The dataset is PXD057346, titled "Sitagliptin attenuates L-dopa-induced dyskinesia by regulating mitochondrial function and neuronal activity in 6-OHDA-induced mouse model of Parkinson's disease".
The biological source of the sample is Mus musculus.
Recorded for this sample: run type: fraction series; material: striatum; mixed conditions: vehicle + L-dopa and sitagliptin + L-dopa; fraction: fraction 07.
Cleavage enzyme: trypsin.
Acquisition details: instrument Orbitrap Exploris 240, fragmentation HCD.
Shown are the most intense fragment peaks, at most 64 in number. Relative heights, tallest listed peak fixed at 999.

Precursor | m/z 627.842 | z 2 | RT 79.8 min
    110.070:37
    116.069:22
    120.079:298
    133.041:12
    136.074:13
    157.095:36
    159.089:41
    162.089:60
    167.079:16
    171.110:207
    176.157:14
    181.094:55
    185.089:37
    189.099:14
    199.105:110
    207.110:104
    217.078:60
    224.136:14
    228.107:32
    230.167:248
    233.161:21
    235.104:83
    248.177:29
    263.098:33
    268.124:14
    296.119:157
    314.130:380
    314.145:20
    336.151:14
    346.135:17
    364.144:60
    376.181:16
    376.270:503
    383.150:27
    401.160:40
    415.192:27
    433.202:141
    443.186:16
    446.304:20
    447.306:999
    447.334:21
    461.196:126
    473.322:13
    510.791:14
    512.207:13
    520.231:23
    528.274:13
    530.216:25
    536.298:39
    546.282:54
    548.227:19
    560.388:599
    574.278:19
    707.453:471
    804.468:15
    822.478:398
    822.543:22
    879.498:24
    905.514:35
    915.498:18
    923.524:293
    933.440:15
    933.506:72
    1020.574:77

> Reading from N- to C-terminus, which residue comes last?
Residue: lysine (K).

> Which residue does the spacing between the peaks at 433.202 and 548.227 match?
Delta = 115.025; match: aspartate (D) (residue mass 115.027).

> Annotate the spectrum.
376.270 is y1; 447.306 is y2; 560.388 is y3; 707.453 is y4; 822.478 is y5; 923.524 is y6; 1020.574 is y7; 510.791 is y7^2; 235.104 is b2; 433.202 is b4; 548.227 is b5; 804.468 is y5-H2O; 905.514 is y6-H2O; 314.145 is b3-H2O; 415.192 is b4-H2O; 530.216 is b5-H2O; 207.110 is a2; 520.231 is a5; 157.095 is SP-CO internal; 167.079 is SP-H2O internal; 171.110 is PT-CO internal; 181.094 is PT-H2O internal; 185.089 is SP internal; 199.105 is PT internal; 217.078 is TD internal; 263.098 is DF internal; 296.119 is PTD-H2O internal; 314.130 is PTD internal; 346.135 is TDF-H2O internal; 364.144 is TDF internal; 376.181 is DFL internal; 401.160 is SPTD internal; 461.196 is PTDF internal; 574.278 is PTDFL internal; 120.079 is immonium F; 230.167 is intact tag

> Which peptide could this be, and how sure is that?
FSPTDFLAK[+229.1629]
Posterior probability: 0.99

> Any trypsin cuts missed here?
Missed cleavages: none.

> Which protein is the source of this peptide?
Leucine-rich PPR motif-containing protein, mitochondrial (Lrpprc, Q6PB66), residues 178 to 186.

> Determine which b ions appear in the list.
b2, b4 and b5.